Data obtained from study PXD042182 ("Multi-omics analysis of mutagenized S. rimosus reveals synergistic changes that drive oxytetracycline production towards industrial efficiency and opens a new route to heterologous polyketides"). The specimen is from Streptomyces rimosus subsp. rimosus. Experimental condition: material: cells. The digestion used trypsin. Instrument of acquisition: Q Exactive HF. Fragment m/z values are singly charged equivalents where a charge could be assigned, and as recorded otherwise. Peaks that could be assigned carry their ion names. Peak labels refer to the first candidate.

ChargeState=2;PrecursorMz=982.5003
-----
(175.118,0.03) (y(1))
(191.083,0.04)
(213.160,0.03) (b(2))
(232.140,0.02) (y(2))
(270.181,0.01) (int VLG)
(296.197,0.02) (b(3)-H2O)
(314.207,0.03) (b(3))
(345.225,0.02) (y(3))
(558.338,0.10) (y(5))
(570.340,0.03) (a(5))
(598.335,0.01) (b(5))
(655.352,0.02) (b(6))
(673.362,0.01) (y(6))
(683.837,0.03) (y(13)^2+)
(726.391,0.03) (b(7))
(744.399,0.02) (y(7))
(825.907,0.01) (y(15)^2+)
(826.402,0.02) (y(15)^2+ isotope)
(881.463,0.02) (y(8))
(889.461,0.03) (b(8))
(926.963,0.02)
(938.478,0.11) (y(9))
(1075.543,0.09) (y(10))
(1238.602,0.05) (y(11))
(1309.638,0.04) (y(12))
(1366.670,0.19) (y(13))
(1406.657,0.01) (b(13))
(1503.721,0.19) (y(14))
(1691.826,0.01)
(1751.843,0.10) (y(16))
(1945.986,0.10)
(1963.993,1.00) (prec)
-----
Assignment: IVTFHGAYHGHADNVLGR, 99%
Modifications: none
Error: +2.4 ppm
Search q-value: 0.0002
Source protein: Linear gramicidin synthase subunit B (lgrB1, A0ABY3YSQ8)
Species: Streptomyces rimosus
Neutral mass: 1962.986 Da